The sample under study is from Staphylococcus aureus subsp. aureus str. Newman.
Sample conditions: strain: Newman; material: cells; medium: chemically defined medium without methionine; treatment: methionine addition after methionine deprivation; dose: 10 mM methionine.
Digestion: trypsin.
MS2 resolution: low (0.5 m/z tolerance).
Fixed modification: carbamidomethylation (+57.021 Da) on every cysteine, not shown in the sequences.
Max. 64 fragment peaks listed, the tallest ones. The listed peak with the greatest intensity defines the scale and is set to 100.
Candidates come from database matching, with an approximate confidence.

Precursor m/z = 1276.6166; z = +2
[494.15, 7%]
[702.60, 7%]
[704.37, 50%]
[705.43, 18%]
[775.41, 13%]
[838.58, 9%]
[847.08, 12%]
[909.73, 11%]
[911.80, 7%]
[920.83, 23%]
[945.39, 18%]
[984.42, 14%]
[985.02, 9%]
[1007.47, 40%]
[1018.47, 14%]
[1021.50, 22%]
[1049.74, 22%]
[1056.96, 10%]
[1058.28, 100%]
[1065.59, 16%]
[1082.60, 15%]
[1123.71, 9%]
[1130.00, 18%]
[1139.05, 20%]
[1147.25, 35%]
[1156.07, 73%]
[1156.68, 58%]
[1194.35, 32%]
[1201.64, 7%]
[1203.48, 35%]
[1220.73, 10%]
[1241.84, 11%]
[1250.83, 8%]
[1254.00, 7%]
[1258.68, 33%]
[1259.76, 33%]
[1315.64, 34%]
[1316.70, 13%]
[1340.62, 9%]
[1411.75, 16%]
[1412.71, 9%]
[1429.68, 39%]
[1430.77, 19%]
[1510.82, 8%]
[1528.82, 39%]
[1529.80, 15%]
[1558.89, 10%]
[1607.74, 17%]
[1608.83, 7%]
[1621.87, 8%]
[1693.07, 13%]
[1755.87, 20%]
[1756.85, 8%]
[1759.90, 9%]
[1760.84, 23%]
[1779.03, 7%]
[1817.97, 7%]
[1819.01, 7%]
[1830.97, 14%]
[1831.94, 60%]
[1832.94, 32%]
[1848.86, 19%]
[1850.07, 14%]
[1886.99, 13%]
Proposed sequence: QLPVPMMNIVNGGSHSDAPIAFQE
Certainty: 99%
Mods: none | Molecular formula: C111H174N30O35S2 | Calculated mass: 2551.2199 Da | Precursor error: -0.5 ppm | Backbone bonds with an ion: 13 of 23 | Species: Staphylococcus aureus | Neutral mass: 2551.219 Da | Order taken from the database: Q1-L2, P3-V4, P5-M6, N8-I9, S14-D17, P19-I20, F22-E24
Peak assignments:
- y4, 494.15
- y6, 704.37
- y7, 775.41
- y11, 1201.64
- y12, 1258.68
- y13, 1315.64
- y14, 1429.68
- y15, 1528.82
- y17, 1755.87
- y18, 1886.99
- y20++, 1058.28
- y22++, 1156.07
- b10, 1123.71
- b18, 1848.86
- b21++, 1065.59
- y14-H2O, 1411.75
- y15-H2O, 1510.82
- y22-H2O++, 1147.25
- b9-NH3, 1007.47
- b11-NH3, 1220.73
- b17-H2O, 1759.90
- b17-NH3, 1760.84
- b18-H2O, 1830.97
- y6 isotope, 705.43
- y13 isotope, 1316.70
- y14-H2O isotope, 1412.71
- y14 isotope, 1430.77
- y15 isotope, 1529.80
- y17 isotope, 1756.85